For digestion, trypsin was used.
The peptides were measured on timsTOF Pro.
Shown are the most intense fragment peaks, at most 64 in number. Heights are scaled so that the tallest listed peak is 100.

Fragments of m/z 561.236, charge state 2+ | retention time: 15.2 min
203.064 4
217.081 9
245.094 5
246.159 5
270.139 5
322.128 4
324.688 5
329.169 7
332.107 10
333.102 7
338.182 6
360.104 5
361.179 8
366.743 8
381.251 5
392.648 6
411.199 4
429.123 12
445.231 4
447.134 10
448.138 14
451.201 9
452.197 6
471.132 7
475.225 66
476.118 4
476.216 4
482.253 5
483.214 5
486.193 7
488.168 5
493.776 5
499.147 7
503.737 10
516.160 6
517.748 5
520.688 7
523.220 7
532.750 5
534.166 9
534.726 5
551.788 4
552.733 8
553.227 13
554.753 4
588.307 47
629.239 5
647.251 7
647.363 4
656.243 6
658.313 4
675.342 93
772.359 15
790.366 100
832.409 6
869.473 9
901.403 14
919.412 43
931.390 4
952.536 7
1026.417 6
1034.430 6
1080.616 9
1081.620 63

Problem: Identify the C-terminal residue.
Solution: Arginine [R].

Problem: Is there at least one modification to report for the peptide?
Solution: Modifications to report: none.

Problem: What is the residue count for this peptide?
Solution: Number of residues: 10.

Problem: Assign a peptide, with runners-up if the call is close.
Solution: SDEDSLNDAR 0.99

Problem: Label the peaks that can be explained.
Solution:
- b2, 203.064
- y2, 246.159
- y6-H2O^2+, 329.169
- b3, 332.107
- internal-DED, 360.104
- y3, 361.179
- b4-H2O, 429.123
- b4, 447.134
- y8-H2O^2+, 451.201
- y4, 475.225
- b5-H2O, 516.160
- b5, 534.166
- y5, 588.307
- b6-H2O, 629.239
- b6, 647.251
- y6-NH3, 658.313
- y6, 675.342
- y7-H2O, 772.359
- y7, 790.366
- y8-H2O, 901.403
- y8, 919.412
- y9, 1034.430